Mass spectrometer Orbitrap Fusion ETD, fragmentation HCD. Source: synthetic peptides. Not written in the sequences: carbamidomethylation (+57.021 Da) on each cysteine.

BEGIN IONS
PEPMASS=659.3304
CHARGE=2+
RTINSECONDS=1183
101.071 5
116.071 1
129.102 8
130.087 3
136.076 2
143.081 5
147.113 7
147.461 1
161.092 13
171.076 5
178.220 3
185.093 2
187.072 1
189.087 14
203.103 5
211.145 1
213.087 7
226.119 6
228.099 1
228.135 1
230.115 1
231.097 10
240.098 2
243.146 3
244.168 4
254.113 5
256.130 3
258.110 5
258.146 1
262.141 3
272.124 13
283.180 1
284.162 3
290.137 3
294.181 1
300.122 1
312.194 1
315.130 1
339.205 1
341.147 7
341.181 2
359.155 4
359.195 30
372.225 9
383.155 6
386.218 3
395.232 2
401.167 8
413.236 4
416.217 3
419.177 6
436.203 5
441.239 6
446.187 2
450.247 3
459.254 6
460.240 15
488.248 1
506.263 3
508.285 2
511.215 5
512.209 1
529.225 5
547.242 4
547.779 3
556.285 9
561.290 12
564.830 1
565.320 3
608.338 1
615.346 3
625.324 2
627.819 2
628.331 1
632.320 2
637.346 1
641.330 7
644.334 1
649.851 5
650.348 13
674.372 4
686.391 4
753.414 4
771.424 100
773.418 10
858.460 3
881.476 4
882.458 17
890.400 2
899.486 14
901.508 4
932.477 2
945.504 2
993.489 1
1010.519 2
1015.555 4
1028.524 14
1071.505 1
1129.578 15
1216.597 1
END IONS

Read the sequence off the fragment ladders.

Precursor m/z 659.3304, charge 2+, neutral mass 1316.646 Da.

y-ion ladder, read starting at the C-terminus, from H2O plus a proton (19.018):
y1 147.113: +128.095 = K
y2 262.141: +115.028 = D
y3 359.195: +97.054 = P
y4 460.240: +101.045 = T
y5 561.290: +101.050 = T
y6 674.372: +113.082 = L/I
y7 771.424: +97.052 = P
y8 899.486: +128.062 = Q
y9 1028.524: +129.038 = E
y10 1129.578: +101.054 = T
y11 1216.597: +87.019 = S
Subtracting the last y ion from MH+: 101.06 = T

b series, N-terminal end first, starting from the mass of a proton (1.007):
b2 189.087: +188.080 = a gap that could be G + M, or S + T
b3 290.137: +101.050 = T
b4 419.177: +129.040 = E
b5 547.242: +128.065 = Q

The matched peptide reads TSTEQPLTTPDK and has a calculated mass of 1316.646 Da. The mass differences alone cannot distinguish L from I.

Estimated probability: 0.99
Peak annotations: 101.07 immonium Q, 129.10 y1-H2O, 130.09 y1-NH3, 147.11 y1, 161.09 a2, 171.08 b2-H2O, 185.09 int. PD-CO, 189.09 b2, 203.10 int. TT, 211.15 int. PL, 213.09 int. PD, 226.12 int. QP, 230.12 int. EQ-CO, 231.10 int. TE, 240.10 int. EQ-H2O, 258.11 int. EQ, 262.14 y2, 272.12 b3-H2O, 290.14 b3, 294.18 int. PLT-H2O, 312.19 int. PLT, 339.21 int. QPL, 341.15 int. TEQ-H2O, 341.18 y3-H2O, 359.16 int. TEQ, 359.20 y3, 386.22 y7++, 401.17 b4-H2O, 413.24 int. PLTT, 419.18 b4, 441.24 y8-H2O++, 446.19 int. STEQ, 450.25 y8++, 460.24 y4, 506.26 y9-NH3++, 529.23 b5-H2O, 547.24 b5, 556.29 y10-H2O++, 561.29 y5, 625.32 int. PLTTPD, 674.37 y6, 753.41 y7-H2O, 771.42 y7, 881.48 y8-H2O, 882.46 y8-NH3, 899.49 y8, 1010.52 y9-H2O, 1028.52 y9, 1129.58 y10, 1216.60 y11